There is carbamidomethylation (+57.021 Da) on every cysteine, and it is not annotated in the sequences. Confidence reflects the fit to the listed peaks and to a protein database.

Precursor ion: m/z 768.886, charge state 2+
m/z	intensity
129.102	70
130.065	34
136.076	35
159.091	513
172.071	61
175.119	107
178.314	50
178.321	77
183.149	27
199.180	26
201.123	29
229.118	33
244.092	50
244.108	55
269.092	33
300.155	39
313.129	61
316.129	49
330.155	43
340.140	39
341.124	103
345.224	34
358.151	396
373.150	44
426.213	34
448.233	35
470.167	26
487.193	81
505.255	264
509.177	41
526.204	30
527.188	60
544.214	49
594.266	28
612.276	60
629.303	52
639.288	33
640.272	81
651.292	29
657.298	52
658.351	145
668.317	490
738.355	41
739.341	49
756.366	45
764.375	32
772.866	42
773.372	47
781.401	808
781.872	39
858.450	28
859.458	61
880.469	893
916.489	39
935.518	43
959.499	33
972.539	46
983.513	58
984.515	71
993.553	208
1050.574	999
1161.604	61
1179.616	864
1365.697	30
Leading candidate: NGWEGLVIYGCIR
How sure: 75%
Lower-ranked matches: NGWEGIVIYGCIR (prob. 25%)
Measured neutral mass: 1535.757 Da
Assignments (best match):
| m/z | ion |
|---|---|
| 1050.57 | y9 |
| 880.47 | y7 |
| 1179.62 | y10 |
| 781.40 | y6 |
| 159.09 | immonium W |
| 668.32 | y5 |
| 358.15 | b3 |
| 505.26 | y4 |
| 993.55 | y8 |
| 175.12 | y1 |
| 341.12 | b3-NH3 |
| 640.27 | b6-NH3 |
| 487.19 | b4 |
| 1161.60 | y10-H2O |
| 172.07 | b2 |
| 527.19 | b5-NH3 |
| 244.11 | int(GW) |
| 629.30 | a6 |
| 657.30 | b6 |
| 544.21 | b5 |
| 316.13 | int(WE) |
| 739.34 | b7-NH3 |
| 756.37 | b7 |
| 373.15 | int(GWE) |
| 330.16 | a3 |
| 738.36 | b7-H2O |
| 340.14 | b3-H2O |
| 300.16 | int(EGL) |
| 136.08 | immonium Y |
| 448.23 | y3 |
| 639.29 | b6-H2O |
| 764.38 | y6-NH3 |
| 526.20 | b5-H2O |
| 1365.70 | y11 |
| 651.29 | y5-NH3 |
| 470.17 | b4-NH3 |
Probably co-isolated: LDNDQELQHWLHAELNKPLDPTDVAR/4 at m/z 767.64, with b2 229.12, y3 345.22, y6 658.35, y7 773.37, y9 983.51

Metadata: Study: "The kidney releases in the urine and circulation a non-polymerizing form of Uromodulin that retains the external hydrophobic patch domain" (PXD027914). Immunoprecipitation with anti-THP+EHP antibody; urea denaturation, TCEP reduction, chloroacetamide alkylation, PNGase F deglycosylation, trypsin/LysC or chymotrypsin digestion, C18 cleanup; Orbitrap Fusion Lumos (CID or EThcD) or Exploris 480 with FAIMS. Recorded for this sample: organism: Homo sapiens; method: Orbitrap Fusion Lumos, trypsin digest, EThcD. Proteolysis was carried out with trypsin. The peptide ions were fragmented by HCD.